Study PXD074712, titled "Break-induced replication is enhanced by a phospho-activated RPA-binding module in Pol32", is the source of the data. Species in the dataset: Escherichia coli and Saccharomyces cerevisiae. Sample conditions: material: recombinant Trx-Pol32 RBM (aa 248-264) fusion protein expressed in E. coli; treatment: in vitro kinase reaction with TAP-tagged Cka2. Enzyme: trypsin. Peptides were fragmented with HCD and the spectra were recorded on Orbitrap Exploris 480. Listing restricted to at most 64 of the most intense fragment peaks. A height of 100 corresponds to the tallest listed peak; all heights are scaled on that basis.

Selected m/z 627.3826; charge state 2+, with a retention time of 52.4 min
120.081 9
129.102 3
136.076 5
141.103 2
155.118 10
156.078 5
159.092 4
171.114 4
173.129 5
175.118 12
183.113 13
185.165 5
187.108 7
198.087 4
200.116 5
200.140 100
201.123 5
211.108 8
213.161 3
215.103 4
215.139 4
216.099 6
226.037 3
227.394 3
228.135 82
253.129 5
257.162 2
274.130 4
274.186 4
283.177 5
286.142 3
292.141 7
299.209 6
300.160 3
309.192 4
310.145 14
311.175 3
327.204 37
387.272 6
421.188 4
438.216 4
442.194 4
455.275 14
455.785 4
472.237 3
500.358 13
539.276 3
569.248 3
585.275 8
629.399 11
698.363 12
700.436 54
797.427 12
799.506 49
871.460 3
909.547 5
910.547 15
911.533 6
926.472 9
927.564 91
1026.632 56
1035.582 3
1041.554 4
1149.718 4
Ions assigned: 175.12 y1 | 274.19 y2 | 387.27 y3 | 500.36 y4 | 629.40 y5 | 700.44 y6 | 799.51 y7 | 927.56 y8 | 1026.63 y9 | 228.14 b2 | 327.20 b3 | 257.16 y2-NH3 | 909.55 y8-H2O | 211.11 b2-NH3 | 309.19 b3-H2O | 200.14 a2 | 299.21 a3 | 171.11 internal-VA | 185.17 internal-LV-CO | 213.16 internal-LV
Putative peptide: NLVQVAELIVR
Certainty: high, 99%
Mods: none; Formula: C56H100N16O16; Calculated mass: 1252.7503 Da; Intensity explained: 69%; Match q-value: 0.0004; Species: Escherichia coli; Stretches of unproven order: N1-L2